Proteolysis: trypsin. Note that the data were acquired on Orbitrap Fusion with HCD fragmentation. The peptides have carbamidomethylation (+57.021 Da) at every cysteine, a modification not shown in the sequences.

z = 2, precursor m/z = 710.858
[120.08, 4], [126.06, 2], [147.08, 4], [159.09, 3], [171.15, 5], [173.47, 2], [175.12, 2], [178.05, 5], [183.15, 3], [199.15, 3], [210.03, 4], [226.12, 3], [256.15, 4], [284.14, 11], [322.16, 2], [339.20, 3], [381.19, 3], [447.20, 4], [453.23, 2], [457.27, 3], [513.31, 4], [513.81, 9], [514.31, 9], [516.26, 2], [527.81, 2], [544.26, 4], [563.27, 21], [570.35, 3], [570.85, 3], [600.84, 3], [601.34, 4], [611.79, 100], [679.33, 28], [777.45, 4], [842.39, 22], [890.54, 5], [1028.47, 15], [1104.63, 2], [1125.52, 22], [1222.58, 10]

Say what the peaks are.
175.12,y1 +R
453.23,y3 +MF
679.33,y5 +PE
842.39,y6 +Y
1028.47,y7 +W
1125.52,y8 +P
563.27,y8^2+
1222.58,y9 +P
611.79,y9^2+
199.15,b2 +VV
171.15,a2
256.15,internal PW-CO
284.14,internal PW
381.19,internal PPW
447.20,internal PWY
544.26,internal PPWY
120.08,F immonium
159.09,W immonium

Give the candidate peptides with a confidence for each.
VVPPWYPEMFR, secure

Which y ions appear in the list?
y1, y3, y5, y6, y7, y8 and y9.